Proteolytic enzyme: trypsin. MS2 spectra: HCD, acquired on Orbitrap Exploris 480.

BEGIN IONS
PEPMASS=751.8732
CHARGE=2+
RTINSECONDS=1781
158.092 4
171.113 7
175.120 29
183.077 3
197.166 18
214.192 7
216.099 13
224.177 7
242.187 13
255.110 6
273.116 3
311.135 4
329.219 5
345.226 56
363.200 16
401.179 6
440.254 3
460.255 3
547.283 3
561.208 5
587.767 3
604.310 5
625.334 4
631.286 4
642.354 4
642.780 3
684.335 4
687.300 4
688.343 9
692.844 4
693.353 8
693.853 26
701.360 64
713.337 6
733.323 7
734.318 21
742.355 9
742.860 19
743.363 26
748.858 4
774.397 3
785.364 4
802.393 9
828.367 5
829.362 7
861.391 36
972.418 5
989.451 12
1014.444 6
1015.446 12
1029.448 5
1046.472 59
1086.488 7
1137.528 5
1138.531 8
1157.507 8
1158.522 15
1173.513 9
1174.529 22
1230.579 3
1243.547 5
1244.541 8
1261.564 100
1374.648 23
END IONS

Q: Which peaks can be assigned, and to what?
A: 175.120 is y(1); 345.226 is y(3); 460.255 is y(4); 547.283 is y(5); 604.310 is y(6); 701.360 is y(7); 861.391 is y(8); 989.451 is y(9); 1046.472 is y(10); 1174.529 is y(11); 587.767 is y(11)²⁺; 1261.564 is y(12); 631.286 is y(12)²⁺; 1374.648 is y(13); 242.187 is b(2); 329.219 is b(3); 642.354 is b(6); 802.393 is b(7); 1158.522 is b(11); 158.092 is y(1)-NH3; 684.335 is y(7)-NH3; 972.418 is y(9)-NH3; 1029.448 is y(10)-NH3; 1157.507 is y(11)-NH3; 1243.547 is y(12)-H2O; 1244.541 is y(12)-NH3; 224.177 is b(2)-H2O; 440.254 is b(4)-NH3; 625.334 is b(6)-NH3; 785.364 is b(7)-NH3; 214.192 is a(2); 774.397 is a(7); 743.363 is precursor-NH3²⁺; 171.113 is int GI; 216.099 is int SQ; 401.179 is int SQGQ

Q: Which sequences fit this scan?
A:
* KISQGQC[+57.0215]PGSDGIR 99%